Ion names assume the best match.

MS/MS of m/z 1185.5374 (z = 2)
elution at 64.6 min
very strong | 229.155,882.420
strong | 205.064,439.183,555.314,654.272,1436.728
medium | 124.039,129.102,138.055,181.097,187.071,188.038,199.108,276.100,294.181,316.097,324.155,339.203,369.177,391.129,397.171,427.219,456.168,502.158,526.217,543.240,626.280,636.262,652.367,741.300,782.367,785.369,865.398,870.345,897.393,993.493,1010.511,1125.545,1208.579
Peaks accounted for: 229.155 is y2, 785.369 is y7, 882.420 is y8, 1010.511 is y9, 1125.545 is y10, 1436.728 is y13, 205.064 is b2, 276.100 is b3, 391.129 is b4, 339.203 is y3-H2O, 427.219 is y4-NH3, 865.398 is y8-NH3, 993.493 is y9-NH3, 502.158 is b5-H2O, 741.300 is b8-CH4SO, 870.345 is b9-CH4SO, 897.393 is b17-H2O^2, 181.097 is internal-PT-H2O, 187.071 is internal-AD, 199.108 is internal-PT, 324.155 is internal-PPE, 439.183 is internal-PPED, 526.217 is internal-PPEDS, 555.314 is internal-PTIDK, 652.367 is internal-PTIDKP, 654.272 is internal-PPEDSQ
Ranking:
  GM(+15.99)ADEDGLEPTIDKPPEDSQPL (prob. 0.90)
Calculated mass: 2369.0581 Da | Explained intensity: 76% | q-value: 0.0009 | Neutral mass: 2369.060 Da | Peptide ends: one end was not made by the enzyme | Order taken from the database: G1-M2, E5-E9, P10-I12, P16-Q20, P21-L22

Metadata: Proteins were proteolysed with trypsin. Mass spectrometer: Q Exactive.